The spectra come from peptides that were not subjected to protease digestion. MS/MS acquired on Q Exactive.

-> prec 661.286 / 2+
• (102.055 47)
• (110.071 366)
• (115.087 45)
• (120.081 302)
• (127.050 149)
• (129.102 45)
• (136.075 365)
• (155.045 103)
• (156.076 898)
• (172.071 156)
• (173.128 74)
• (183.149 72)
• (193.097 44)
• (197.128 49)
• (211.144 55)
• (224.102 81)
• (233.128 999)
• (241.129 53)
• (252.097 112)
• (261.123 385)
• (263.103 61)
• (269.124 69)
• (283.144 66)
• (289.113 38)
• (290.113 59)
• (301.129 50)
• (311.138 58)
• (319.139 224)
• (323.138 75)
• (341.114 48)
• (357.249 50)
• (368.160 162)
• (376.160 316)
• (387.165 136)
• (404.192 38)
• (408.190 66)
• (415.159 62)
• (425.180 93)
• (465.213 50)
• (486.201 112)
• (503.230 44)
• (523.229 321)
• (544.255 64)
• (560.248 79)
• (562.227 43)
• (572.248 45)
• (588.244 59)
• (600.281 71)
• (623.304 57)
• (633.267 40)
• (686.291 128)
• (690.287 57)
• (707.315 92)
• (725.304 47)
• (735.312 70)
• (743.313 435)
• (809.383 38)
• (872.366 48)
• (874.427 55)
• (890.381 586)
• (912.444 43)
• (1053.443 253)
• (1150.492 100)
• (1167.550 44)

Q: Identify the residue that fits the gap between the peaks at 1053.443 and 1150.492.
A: Gap 97.049: proline (P), residue mass 97.053.

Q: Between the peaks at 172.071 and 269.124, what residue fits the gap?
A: The step is 97.053; proline (P) has residue mass 97.053 and matches it.

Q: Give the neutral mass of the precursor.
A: By the relation M = (m/z − 1.00728) × 2, M is 1320.557 Da.

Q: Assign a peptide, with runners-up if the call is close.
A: GNPYFGYFGYH (high)

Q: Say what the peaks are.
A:
110.07	immonium H
120.08	immonium F
136.08	immonium Y
155.05	b2-NH3
156.08	y1
172.07	b2
233.13	int. PY-CO
241.13	a3
252.10	b3-NH3
261.12	int. PY
269.12	b3
283.14	int. YF-CO
301.13	y2-H2O
311.14	int. YF
319.14	y2
368.16	int. YFG
376.16	y3
408.19	int. PYF
415.16	b4-NH3
425.18	int. GYFG
465.21	int. PYFG
523.23	y4
562.23	b5-NH3
686.29	y5
743.31	y6
890.38	y7
1053.44	y8
1150.49	y9

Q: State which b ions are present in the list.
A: b2 and b3.